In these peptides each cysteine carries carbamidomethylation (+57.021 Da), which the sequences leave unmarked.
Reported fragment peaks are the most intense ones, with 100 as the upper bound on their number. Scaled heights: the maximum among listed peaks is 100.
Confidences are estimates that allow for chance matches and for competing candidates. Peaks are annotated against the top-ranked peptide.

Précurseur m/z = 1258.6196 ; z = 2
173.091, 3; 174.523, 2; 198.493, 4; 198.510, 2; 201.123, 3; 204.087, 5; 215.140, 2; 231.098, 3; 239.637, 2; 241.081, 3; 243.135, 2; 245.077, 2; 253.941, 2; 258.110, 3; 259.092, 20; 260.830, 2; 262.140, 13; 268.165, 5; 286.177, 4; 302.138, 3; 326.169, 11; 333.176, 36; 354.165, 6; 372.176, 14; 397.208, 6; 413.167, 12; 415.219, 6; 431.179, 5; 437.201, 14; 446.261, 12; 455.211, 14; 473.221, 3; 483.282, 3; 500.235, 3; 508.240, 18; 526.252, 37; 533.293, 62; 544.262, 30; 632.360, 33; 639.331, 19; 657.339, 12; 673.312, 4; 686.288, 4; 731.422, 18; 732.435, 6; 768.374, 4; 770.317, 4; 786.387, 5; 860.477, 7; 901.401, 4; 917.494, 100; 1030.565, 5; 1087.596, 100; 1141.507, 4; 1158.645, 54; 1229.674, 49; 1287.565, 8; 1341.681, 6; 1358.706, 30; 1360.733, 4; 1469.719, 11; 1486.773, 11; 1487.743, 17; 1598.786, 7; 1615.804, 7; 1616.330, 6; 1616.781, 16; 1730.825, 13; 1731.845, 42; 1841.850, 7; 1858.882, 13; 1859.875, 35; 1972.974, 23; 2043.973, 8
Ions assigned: 173.091 int(TA), 201.123 int(SL), 215.140 int(IT), 231.098 a2, 241.081 b2-H2O, 243.135 int(EI), 245.077 int(ED), 258.110 int(EQ), 259.092 b2, 262.140 y2, 268.165 int(ITA-H2O), 286.177 int(ITA), 333.176 y3, 354.165 b3-H2O, 372.176 b3, 415.219 int(EITA), 446.261 y4, 455.211 b4-H2O, 473.221 b4, 526.252 b5-H2O, 533.293 y5, 544.262 b5, 632.360 y6, 639.331 b6-H2O, 657.339 b6, 731.422 y7, 768.374 b7-H2O, 786.387 b7, 860.477 y8, 901.401 b8, 917.494 y9, 1030.565 y10, 1087.596 y11, 1141.507 b10-NH3, 1158.645 y12, 1229.674 y13, 1287.565 b11, 1341.681 y14-NH3, 1358.706 y14, 1486.773 y15, 1598.786 y16-NH3, 1615.804 y16, 1730.825 y17, 1841.850 y18-H2O, 1859.875 y18, 1972.974 y19, 2043.973 y20
First choice: EEITALEDEQEAAGIGEVVSLADK
P(correct): 99%
Calculated monoisotopic mass: 2515.2177 Da; Intensity explained: 80%; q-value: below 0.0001; Protein: DUF4110 domain-containing protein (SMACR_00381, A0A8S8ZMV9); Location: 675-698; Taxon: Sordaria macrospora; Neutral mass: 2515.225 Da

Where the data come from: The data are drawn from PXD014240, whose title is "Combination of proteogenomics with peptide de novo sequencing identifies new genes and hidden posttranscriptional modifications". The sample is from Sordaria macrospora. Experimental condition: strain: R19027 (wild type); genotype: wild type; genome: PRJNA391581; material: mycelium; time: 7 days; medium: BMM liquid medium; method: trypsin digestion, pH 8. The proteins were cleaved with trypsin.